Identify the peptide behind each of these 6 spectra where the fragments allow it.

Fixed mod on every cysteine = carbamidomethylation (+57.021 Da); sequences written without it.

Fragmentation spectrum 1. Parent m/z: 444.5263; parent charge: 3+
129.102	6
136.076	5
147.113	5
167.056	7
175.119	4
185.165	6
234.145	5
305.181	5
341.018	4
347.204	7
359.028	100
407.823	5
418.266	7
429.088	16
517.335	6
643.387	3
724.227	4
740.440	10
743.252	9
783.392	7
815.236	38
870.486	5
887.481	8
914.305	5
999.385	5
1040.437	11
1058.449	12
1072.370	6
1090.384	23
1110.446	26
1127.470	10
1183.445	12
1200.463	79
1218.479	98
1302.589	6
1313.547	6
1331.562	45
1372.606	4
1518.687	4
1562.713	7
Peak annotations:
ion	m/z
y1-18	129.102
y1	147.113
y2	234.145
y3	305.181
y4	418.266
y5	517.335
y7	783.392
b6	815.236
b7	914.305
y9-18	1040.437
y9	1058.449
y10-18	1200.463
y10	1218.479
precursor	1331.562
Plausible peptides:
#1 ICCDLDVLASK with a calcium ion in place of two protons (+37.947 Da); the site is not settled, fairly high, 90%

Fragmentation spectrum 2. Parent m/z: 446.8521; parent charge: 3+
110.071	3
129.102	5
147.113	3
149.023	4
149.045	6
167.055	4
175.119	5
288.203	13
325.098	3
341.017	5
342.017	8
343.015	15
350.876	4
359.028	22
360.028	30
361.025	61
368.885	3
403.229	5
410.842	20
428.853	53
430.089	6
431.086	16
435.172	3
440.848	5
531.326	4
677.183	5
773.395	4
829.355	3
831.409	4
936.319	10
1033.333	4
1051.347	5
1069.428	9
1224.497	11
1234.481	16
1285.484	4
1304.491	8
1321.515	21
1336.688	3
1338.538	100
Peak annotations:
ion	m/z
imm. H	110.071
y1	175.119
y2	288.203
y3	403.229
precursor-18(3+)	440.848
y4	531.326
b5	677.183
y6-18	773.395
b7	936.319
b8-18	1033.333
b8	1051.347
y8-18	1069.428
y9	1224.497
precursor	1338.538
Plausible peptides:
#1 NHEEEMKDLR and a calcium ion in place of two protons (+37.947 Da), position not fixed by the fragments, fairly high, 90%

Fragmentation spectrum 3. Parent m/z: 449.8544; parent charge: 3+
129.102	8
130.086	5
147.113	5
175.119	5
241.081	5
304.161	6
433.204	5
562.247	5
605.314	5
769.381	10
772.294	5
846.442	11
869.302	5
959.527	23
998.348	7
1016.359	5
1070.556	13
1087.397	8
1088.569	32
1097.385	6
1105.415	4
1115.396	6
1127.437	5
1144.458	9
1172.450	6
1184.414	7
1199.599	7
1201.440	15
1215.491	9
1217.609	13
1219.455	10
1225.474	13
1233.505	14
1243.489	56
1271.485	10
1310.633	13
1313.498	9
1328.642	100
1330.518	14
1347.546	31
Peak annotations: nothing assigned
Plausible peptides: no peptide assigned

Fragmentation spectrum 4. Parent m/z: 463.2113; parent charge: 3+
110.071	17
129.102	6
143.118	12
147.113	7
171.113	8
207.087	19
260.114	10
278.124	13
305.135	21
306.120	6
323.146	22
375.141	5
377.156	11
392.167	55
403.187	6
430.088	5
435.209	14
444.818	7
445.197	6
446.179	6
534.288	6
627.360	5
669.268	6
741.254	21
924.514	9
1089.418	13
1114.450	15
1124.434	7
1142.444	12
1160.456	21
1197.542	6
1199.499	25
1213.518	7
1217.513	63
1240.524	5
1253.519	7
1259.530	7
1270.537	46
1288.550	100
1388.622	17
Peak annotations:
ion	m/z
y1-18	129.102
a2	143.118
y1	147.113
b2	171.113
y7-17(2+)	392.167
y5	534.288
b7	741.254
a11	1114.450
b11-18	1124.434
b11	1142.444
y11-18	1199.499
y11	1217.513
y12-18	1270.537
y12	1288.550
Plausible peptides:
#1 VASGCLDINSSVK with a calcium ion in place of two protons (+37.947 Da) (unlocalised), fairly high, 90%

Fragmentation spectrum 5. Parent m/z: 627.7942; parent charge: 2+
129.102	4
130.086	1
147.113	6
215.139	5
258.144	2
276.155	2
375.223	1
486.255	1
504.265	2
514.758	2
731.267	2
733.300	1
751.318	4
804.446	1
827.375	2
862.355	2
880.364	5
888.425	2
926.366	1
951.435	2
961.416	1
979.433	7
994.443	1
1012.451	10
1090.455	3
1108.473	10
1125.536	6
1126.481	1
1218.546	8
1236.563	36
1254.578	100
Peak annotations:
ion	m/z
y1-18	129.102
y1-17	130.086
y1	147.113
a2	215.139
y2-18	258.144
y2	276.155
y3	375.223
y4-18	486.255
y4	504.265
b7	751.318
y7	827.375
b8-18	862.355
b8	880.364
a9	951.435
b9-18	961.416
b9	979.433
y9-18	994.443
y9	1012.451
b10-18	1090.455
b10	1108.473
y10	1125.536
precursor	1254.578
Plausible peptides:
#1 EIGQSVDEVEK, carrying a sodium ion in place of a proton (+21.982 Da) at an undetermined site, fairly high, 90%

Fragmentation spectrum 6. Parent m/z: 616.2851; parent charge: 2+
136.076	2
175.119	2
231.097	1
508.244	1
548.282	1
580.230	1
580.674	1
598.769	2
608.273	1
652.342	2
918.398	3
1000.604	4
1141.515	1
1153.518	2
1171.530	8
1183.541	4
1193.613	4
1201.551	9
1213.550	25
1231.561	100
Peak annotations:
ion	m/z
imm. Y	136.076
y1	175.119
y4-17	548.282
b5	580.230
y5	652.342
y7	918.398
precursor	1231.561
Plausible peptides:
#1 ALELDSNLYR with a calcium ion in place of two protons (+37.947 Da); the site is not settled, low, 40%

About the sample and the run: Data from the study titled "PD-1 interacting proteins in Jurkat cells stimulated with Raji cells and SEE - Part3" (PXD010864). Sample species: Homo sapiens. Digestion enzyme: trypsin. For these measurements the instrument was Orbitrap Fusion Lumos. Fragment peaks have been charge-reduced to 1+ wherever their charge could be determined.